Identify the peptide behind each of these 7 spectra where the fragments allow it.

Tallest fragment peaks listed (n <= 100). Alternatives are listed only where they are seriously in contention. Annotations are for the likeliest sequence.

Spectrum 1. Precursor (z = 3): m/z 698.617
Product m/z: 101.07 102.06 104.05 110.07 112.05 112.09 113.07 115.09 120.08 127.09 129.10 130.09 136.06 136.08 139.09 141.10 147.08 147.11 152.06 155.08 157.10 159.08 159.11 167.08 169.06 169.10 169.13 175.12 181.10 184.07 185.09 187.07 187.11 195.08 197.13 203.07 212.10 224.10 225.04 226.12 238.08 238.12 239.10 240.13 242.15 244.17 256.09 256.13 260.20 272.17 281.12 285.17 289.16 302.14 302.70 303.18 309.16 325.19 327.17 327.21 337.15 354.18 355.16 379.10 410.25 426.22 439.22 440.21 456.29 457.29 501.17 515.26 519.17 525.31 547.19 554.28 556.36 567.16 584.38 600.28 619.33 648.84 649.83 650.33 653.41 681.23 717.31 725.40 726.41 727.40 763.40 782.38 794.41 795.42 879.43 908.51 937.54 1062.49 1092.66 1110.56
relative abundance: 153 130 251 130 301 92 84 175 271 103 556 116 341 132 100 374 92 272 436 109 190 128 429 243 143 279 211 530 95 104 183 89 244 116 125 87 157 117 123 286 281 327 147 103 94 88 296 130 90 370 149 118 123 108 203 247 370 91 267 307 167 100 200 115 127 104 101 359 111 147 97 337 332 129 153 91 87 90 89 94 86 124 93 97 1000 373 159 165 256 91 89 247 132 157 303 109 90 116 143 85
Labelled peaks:
- y1 +R, 175.12
- y2 +N, 289.16
- y3 +H, 426.22
- y4 +Q, 554.28
- y6 +PM, 782.38
- y7 +P, 879.43
- y7^2, 440.21
- b2 +VG, 157.10
- b7, 600.28
- y10-H3PO4, 1062.49
- b2-H2O, 139.09
- a2, 129.10
- immonium Q, 101.07
- immonium M, 104.05
- immonium H, 110.07
- immonium R-NH3, 112.09
Suggested sequence: VGMGPSAADM[+15.9949]GGS[+79.9663]PPMQHNR with an M+1 precursor - 85%
Backbone bonds with an ion: 8 of 19
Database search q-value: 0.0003
Protein's organism: Neurospora crassa

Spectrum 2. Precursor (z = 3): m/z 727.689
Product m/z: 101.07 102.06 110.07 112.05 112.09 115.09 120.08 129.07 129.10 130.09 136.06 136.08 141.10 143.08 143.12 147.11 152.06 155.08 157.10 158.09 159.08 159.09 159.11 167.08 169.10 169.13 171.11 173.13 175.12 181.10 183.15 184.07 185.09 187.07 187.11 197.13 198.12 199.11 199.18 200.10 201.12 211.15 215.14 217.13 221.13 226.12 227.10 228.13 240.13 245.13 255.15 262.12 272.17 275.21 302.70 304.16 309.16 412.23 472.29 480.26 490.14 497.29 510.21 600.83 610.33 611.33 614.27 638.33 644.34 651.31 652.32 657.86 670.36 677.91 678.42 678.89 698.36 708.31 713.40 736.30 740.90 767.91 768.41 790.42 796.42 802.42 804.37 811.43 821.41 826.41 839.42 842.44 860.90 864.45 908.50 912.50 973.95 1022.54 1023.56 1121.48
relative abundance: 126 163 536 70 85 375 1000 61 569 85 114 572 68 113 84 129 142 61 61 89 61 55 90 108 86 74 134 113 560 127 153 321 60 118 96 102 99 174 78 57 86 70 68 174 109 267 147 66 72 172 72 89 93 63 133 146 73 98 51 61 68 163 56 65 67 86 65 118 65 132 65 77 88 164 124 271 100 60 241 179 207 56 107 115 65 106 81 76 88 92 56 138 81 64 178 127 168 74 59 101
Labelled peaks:
- y1 +R, 175.12
- y4 +SPI, 472.29
- y7 +PGS, 713.40
- y16^2, 839.42
- y1-NH3, 158.09
- y4-NH3^2, 228.13
- y12-H2O^2, 652.32
- y15-H3PO4^2, 740.90
- y16-H3PO4^2, 790.42
- y18-H3PO4^2, 912.50
- immonium E, 102.06
- immonium R-NH3, 112.09
- immonium F, 120.08
Suggested sequence: GSNPFVGSIVERGS[+79.9663]PGSSPIR with an M+1 precursor - 75% or GSNPFVGS[+79.9663]IVERGSPGSSPIR with an M+1 precursor - 10%
Protein's organism: Neurospora crassa

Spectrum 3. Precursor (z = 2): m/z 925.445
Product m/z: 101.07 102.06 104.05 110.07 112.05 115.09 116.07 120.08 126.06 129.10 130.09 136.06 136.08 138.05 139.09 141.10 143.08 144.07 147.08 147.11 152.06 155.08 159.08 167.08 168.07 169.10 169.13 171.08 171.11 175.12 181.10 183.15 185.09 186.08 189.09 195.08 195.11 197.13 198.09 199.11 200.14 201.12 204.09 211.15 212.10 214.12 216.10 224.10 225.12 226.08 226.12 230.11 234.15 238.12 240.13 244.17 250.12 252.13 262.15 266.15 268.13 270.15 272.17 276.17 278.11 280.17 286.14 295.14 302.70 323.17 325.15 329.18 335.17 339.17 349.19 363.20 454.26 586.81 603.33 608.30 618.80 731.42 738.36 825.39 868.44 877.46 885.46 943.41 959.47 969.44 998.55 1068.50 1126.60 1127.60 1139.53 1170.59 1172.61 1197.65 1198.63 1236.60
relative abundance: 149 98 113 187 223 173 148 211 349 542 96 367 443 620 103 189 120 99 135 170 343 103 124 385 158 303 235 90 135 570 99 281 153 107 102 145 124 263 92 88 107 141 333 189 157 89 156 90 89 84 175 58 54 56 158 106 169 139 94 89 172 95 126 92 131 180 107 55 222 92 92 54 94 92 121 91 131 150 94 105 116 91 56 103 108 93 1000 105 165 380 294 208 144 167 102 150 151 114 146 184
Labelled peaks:
- y1 +R, 175.12
- y5, 603.33
- y8 +PAN, 885.46
- y9 +L, 998.55
- y10 +Q, 1126.60
- y11 +A, 1197.65
- b2 +ST, 189.09
- y8-NH3, 868.44
- b2-H2O, 171.08
- b3-H2O, 270.15
- immonium Q, 101.07
- immonium M, 104.05
- y10+i, 1127.60
Suggested sequence: STVS[+79.9663]PTAQLPANSPIMR - 55% or STVSPT[+79.9663]AQLPANSPIMR - 30%
Protein's organism: Neurospora crassa

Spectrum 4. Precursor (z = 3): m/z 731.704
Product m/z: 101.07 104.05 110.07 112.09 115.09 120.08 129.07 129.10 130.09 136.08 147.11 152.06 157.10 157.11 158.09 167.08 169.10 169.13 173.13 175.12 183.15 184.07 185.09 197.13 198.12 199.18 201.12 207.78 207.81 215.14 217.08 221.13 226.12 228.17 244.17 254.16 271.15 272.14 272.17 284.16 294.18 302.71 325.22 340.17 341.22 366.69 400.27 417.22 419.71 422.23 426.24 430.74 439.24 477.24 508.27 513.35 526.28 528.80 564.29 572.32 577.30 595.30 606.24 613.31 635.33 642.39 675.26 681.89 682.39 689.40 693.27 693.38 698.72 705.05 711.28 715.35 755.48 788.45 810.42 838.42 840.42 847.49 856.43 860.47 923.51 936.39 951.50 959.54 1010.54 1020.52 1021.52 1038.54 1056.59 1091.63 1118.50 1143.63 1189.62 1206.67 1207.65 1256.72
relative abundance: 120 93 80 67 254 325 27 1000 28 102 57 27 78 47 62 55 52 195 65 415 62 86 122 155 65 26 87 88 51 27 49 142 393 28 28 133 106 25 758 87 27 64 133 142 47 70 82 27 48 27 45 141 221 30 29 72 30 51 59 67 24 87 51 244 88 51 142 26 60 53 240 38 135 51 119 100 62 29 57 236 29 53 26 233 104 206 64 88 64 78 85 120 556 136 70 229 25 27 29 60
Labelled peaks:
- y1 +R, 175.12
- y3 +QN, 417.22
- y4 +F, 564.29
- y5 +A, 635.33
- y6^2 +P, 366.69
- y7 +K, 860.47
- y7^2, 430.74
- y8 +V, 959.54
- y9 +P, 1056.59
- y9^2, 528.80
- y10 +S, 1143.63
- y10^2, 572.32
- y11 +I, 1256.72
- b2 +RN, 271.15
- b6, 711.28
- b8 +PQ, 936.39
- y1-H2O, 157.11
- y1-NH3, 158.09
- y6-NH3, 715.35
- b3-H3PO4, 340.17
- b4-H3PO4, 439.24
- b5-H3PO4, 526.28
- b5-H2O, 606.24
- b6-H3PO4, 613.31
- b6-H2O, 693.27
- b8-H3PO4, 838.42
- b8-H3PO4^2, 419.71
- b9-H3PO4, 951.50
- b10-H3PO4, 1038.54
- b10-H2O, 1118.50
- prec-H3PO4^3, 698.72
- internal SP-CO, 157.10
- internal SP-H2O, 167.08
- internal PA, 169.10
- internal PV-CO, 169.13
- internal IS-CO, 173.13
- internal SP, 185.09
- internal PV, 197.13
- internal PQ-CO, 198.12
- internal IS, 201.12
- internal PQ, 226.12
- internal VK, 228.17
- internal SPV, 284.16
- internal PVK, 325.22
- internal SPQI, 426.24
- immonium Q, 101.07
- immonium R-NH3, 112.09
- immonium F, 120.08
Suggested sequence: RNS[+79.9663]VSSPQISPVKPAFQNR with an M+1 precursor - 95%
Backbone bonds with an ion: 12 of 18
Protein's organism: Neurospora crassa

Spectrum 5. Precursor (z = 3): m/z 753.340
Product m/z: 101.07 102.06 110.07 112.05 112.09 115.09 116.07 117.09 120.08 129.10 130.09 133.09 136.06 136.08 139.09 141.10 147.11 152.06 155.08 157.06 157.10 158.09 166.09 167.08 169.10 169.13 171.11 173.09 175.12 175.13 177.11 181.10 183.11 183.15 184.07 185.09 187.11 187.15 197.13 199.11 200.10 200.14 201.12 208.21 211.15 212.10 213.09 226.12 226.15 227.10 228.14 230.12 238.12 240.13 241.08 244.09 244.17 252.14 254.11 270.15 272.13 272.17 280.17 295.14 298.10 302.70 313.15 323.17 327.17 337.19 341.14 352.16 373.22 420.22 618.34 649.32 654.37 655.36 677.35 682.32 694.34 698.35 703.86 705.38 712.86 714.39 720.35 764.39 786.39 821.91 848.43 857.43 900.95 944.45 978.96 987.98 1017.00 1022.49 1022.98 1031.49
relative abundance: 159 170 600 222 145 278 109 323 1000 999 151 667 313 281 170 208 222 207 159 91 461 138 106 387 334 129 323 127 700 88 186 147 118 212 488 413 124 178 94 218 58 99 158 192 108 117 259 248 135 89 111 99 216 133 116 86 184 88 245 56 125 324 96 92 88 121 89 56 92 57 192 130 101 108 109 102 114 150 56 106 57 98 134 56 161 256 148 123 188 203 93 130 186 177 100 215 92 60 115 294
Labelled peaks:
- y1 +R, 175.12
- y4 +ASS, 420.22
- y7 +ASV, 677.35
- y8 +S, 764.39
- b2 +PS, 185.09
- b3 +S, 272.13
- y1-NH3, 158.09
- y3-H2O^2, 166.09
- y14-H3PO4^2, 712.86
- y15-H3PO4^2, 786.39
- y16-H3PO4^2, 821.91
- y17-H3PO4^2, 857.43
- y18-H3PO4^2, 900.95
- y19-H3PO4^2, 944.45
- y20-H3PO4^2, 987.98
- y21-H3PO4^2, 1031.49
- b2-H2O, 167.08
- b3-H2O, 254.11
- b4-H2O, 341.14
- a2, 157.10
- prec-H3PO4^3, 720.35
- internal SAA-H2O, 212.10
- internal SAA, 230.12
- immonium H, 110.07
- immonium R-NH3, 112.09
- immonium F, 120.08
Suggested sequence: PSSSSAAFHNRPSS[+79.9663]SASVASSR with an M+1 precursor - 55% or PSSSSAAFHNRPS[+79.9663]SSASVASSR with an M+1 precursor - 25%

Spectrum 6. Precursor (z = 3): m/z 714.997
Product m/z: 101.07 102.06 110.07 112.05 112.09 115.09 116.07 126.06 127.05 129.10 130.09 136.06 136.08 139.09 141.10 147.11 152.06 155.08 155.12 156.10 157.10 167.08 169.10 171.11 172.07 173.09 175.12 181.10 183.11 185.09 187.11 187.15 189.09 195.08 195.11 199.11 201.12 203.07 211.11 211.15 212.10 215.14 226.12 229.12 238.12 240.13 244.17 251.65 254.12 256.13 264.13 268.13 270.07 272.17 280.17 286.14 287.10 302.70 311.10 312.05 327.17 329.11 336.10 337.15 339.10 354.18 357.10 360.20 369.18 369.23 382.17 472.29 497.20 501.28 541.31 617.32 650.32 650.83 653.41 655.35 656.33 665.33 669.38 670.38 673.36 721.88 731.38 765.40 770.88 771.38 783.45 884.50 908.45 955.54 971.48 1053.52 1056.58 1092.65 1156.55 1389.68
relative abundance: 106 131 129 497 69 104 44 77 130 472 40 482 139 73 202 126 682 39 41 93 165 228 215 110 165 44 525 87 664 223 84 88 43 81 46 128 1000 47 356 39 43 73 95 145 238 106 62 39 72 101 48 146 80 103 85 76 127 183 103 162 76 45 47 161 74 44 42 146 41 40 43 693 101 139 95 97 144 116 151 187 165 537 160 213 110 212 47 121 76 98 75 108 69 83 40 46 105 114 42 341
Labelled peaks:
- y1 +R, 175.12
- y4 +PSL, 472.29
- y9, 1053.52
- y14^2, 770.88
- b2 +EV, 229.12
- b3 +G, 286.14
- y5-H3PO4, 541.31
- y6-H3PO4, 655.35
- y7-H3PO4, 783.45
- y8-H3PO4, 884.50
- y9-H3PO4, 955.54
- y10-H3PO4, 1056.58
- y13-H3PO4^2, 673.36
- y14-H3PO4^2, 721.88
- y15-H3PO4^2, 765.40
- y18-H3PO4^2, 908.45
- b2-H2O, 211.11
- b3-H2O, 268.13
- b4-H2O, 382.17
- b5-H2O, 497.20
- a1, 102.06
- a2, 201.12
- internal GND, 287.10
- immonium R-NH3, 112.09
Suggested sequence: EVGNDSPSTTTATKNS[+79.9663]PSLR with an M+1 precursor - 99%
Backbone bonds with an ion: 6 of 19
Protein's organism: Neurospora crassa

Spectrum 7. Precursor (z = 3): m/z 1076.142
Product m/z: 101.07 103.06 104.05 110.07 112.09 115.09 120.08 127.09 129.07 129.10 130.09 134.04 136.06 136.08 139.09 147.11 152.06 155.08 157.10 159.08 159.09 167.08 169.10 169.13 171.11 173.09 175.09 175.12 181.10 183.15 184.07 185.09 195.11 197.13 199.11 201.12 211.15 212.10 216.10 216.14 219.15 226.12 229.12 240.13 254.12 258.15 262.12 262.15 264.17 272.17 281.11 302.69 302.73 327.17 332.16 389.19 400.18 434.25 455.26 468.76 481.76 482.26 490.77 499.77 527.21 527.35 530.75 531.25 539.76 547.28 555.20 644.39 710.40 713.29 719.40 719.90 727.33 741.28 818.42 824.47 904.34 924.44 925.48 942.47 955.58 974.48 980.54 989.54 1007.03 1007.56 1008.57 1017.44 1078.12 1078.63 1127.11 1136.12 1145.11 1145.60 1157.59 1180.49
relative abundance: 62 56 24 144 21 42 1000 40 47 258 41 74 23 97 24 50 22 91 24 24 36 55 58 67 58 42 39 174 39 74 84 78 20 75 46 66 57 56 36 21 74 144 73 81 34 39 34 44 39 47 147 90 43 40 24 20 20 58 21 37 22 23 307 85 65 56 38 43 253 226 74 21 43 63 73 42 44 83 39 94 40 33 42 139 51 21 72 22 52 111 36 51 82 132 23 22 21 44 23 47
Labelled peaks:
- y1 +R, 175.12
- y2 +S, 262.15
- y5 +PTS, 547.28
- y9^2, 539.76
- b5, 555.20
- b6 +W, 741.28
- b7 +Y, 904.34
- b8 +L, 1017.44
- b9 +Y, 1180.49
- y3-NH3, 332.16
- y9-H3PO4, 980.54
- y9-H3PO4^2, 490.77
- y9-H2O^2, 530.75
- y18-H3PO4^2, 974.48
- a5, 527.21
- a6, 713.29
- immonium M, 104.05
- immonium H, 110.07
- immonium R-NH3, 112.09
- immonium Y, 136.08
- immonium W, 159.09
- y9-H2O^2+i, 531.25
Suggested sequence: MNGDHWYLYITSPTSSLT[+79.9663]PPRT[+79.9663]PTSSR with an M+1 precursor - 40% or MNGDHWYLYITS[+79.9663]PTSSLTPPRT[+79.9663]PTSSR with an M+1 precursor - 15% or MNGDHWYLYITSPTSS[+79.9663]LTPPRT[+79.9663]PTSSR with an M+1 precursor - 10% or MNGDHWYLYITSPTS[+79.9663]SLTPPRT[+79.9663]PTSSR with an M+1 precursor - 10%

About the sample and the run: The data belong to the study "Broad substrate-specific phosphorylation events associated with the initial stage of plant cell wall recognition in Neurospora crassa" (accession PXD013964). Organism: Neurospora crassa. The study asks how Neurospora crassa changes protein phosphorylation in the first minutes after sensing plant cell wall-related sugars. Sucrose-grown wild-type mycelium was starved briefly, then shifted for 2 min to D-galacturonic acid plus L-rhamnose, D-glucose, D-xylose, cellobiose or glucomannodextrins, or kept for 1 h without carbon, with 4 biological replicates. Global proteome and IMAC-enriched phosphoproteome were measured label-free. The protease here was trypsin. MS used: Q Exactive.